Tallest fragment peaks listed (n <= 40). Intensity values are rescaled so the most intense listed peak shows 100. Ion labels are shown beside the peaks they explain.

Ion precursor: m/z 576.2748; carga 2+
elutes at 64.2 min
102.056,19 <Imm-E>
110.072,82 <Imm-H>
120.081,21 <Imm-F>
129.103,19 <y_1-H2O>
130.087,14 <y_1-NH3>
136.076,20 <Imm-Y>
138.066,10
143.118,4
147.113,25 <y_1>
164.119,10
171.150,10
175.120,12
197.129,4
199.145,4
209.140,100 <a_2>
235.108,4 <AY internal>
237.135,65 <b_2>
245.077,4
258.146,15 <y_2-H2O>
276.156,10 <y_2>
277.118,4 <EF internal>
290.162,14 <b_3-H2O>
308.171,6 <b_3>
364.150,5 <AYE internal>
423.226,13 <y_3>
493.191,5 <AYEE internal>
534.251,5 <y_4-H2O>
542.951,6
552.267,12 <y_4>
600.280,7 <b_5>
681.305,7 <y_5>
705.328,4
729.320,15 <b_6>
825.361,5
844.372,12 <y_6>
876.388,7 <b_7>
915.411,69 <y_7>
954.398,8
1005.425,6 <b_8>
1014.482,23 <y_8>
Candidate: HVAYEEFEK (near certain, 99%)
Modified residues: none
Mass error: +4.8 ppm
Matched intensity: 88%

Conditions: Organism of origin: Homo sapiens. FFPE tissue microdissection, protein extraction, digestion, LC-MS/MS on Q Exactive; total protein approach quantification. Recorded for this sample: material: colorectal tissue, microdissected cells (FFPE); clinical group: adenoma. Fragmentation = HCD.